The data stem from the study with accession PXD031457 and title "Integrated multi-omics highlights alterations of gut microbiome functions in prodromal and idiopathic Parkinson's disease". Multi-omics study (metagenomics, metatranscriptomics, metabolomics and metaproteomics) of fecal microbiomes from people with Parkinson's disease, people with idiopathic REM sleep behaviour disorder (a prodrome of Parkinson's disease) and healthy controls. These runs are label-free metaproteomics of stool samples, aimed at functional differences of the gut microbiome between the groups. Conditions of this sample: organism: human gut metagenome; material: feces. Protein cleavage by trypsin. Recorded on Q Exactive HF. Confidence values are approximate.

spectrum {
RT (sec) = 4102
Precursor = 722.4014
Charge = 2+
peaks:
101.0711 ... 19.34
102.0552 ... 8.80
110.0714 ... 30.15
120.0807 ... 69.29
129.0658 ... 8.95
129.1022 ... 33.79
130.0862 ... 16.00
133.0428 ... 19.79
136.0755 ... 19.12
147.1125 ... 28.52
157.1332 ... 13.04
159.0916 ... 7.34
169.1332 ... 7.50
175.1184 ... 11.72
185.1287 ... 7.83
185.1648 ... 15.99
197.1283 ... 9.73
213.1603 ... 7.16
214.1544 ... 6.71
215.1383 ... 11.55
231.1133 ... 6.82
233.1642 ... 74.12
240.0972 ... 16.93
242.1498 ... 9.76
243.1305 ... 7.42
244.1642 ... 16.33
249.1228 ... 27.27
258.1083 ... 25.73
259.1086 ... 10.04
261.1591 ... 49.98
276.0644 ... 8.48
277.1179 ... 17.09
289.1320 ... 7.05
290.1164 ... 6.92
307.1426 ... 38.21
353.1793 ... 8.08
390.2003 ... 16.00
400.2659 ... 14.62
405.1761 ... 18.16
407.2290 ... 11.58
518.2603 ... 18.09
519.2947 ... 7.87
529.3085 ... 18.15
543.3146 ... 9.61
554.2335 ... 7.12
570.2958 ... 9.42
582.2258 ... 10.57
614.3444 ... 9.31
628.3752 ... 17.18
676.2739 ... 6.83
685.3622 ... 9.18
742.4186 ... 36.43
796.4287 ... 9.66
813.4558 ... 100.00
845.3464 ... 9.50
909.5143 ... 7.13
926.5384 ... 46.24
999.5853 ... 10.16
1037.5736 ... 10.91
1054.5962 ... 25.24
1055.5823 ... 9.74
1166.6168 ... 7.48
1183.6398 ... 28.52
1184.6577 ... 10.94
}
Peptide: LFEQIANVERPK
How sure: confident
Modifications: none
Elemental formula: C65H106N18O19
Calculated mass: 1442.7882 Da
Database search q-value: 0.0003
What each peak is: Q immonium (101.0711), E immonium (102.0552), F immonium (120.0807), y1-H2O (129.1022), y1-NH3 (130.0862), y1 (147.1125), int IA-CO (157.1332), int IA (185.1287), int QI-CO (214.1544), a2 (233.1642), int EQ-H2O (240.0972), int QI (242.1498), y2 (244.1642), int FE-CO (249.1228), int EQ (258.1083), int FE-H2O (259.1086), b2 (261.1591), int FE (277.1179), b3 (390.2003), y3 (400.2659), int FEQ (405.1761), y7++ (407.2290), b4 (518.2603), y9-NH3++ (519.2947), y4 (529.3085), y5 (628.3752), y6 (742.4186), y7-NH3 (796.4287), y7 (813.4558), y8-NH3 (909.5143), y8 (926.5384), y9-NH3 (1037.5736), y9 (1054.5962), y10-NH3 (1166.6168), y10 (1183.6398)